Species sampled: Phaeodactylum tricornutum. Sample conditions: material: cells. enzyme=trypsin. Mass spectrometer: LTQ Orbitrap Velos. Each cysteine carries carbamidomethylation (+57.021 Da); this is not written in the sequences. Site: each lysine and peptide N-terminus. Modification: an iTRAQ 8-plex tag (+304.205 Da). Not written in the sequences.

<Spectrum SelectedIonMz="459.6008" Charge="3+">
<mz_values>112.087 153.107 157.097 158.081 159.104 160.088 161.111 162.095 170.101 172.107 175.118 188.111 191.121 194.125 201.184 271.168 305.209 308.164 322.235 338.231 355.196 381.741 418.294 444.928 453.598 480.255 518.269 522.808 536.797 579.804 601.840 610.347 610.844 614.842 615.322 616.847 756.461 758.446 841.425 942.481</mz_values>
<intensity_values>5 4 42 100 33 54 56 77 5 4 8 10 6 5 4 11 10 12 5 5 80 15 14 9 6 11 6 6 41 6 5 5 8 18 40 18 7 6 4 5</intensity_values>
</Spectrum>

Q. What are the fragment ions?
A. 175.12 = y1 +R, 518.27 = y5, 615.32 = y6 +P, 308.16 = y6++, 480.26 = y9++ +TSR, 418.29 = b1 +I, 381.74 = b4++ +TSR, 522.81 = b7++ +PGQ, 601.84 = b9++ +TG, 841.43 = y8-NH3, 942.48 = y9-NH3, 453.60 = precursor-H2O+++, 112.09 = imm R-NH3

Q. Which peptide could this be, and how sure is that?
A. ITSRPGQTGR (confidence 99%)

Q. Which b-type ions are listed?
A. b1, b4, b7 and b9.

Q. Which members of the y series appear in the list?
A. y1, y5, y6 and y9.